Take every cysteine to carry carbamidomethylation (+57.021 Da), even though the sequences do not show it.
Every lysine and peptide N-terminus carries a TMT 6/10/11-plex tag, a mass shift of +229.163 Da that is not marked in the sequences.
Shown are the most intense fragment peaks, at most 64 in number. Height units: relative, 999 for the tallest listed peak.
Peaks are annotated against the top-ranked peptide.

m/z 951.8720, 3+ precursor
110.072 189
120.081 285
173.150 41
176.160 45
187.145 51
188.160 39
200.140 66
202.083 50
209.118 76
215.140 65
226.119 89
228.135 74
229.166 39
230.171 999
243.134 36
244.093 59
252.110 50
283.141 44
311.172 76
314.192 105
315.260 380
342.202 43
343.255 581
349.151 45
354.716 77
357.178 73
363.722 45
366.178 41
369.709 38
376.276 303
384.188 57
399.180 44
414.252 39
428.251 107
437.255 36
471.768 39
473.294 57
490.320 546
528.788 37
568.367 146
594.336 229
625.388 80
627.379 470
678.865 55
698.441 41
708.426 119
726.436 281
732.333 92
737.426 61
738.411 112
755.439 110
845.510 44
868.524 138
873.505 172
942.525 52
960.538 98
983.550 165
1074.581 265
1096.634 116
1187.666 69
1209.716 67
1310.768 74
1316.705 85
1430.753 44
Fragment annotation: y1 = 376.276; y2 = 490.320; y3 = 627.379; y3^2 = 314.192; y4 = 755.439; y5 = 868.524; y6 = 983.550; y7 = 1096.634; y8 = 1209.716; y9 = 1310.768; b1 = 343.255; b3 = 568.367; b4 = 625.388; b5 = 726.436; b6 = 873.505; b7 = 960.538; b8 = 1074.581; b9 = 1187.666; b10 = 1316.705; b11 = 1430.753; y2-17 = 473.294; y4-18 = 737.426; y4-17 = 738.411; y4-17^2 = 369.709; b5-18 = 708.426; b7-18 = 942.525; a1 = 315.260; a5 = 698.441; a6 = 845.510; int(LT-28) = 187.145; int(NL-28) = 200.140; int(SN) = 202.083; int(LT) = 215.140; int(PQ) = 226.119; int(NL) = 228.135; int(LE) = 243.134; int(EN) = 244.093; int(HN) = 252.110; int(PQG) = 283.141; int(LLD) = 342.202; int(FSN) = 349.151; int(NLE) = 357.178; int(PQGT) = 384.188; imm H = 110.072; imm F = 120.081; intact tag = 230.171
Best match: IPQGTFSNLENLTLLDLQHNK (confidence 99%)
Elemental formula: C122[13C]8H211N31[15N]2O38
Precursor error: +4.9 ppm
Explained intensity: 86%
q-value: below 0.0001
Protein match: Keratocan (Kera, O35367)
Residues: 158-178
Precursor neutral mass: 2852.594 Da
Residues whose order the peaks leave open: P2-Q3

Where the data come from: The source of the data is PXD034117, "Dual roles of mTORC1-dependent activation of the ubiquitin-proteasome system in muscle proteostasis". Organism of origin: Mus musculus. Experimental condition: material: skeletal muscle. Enzyme: trypsin. Acquisition instrument: Q Exactive HF.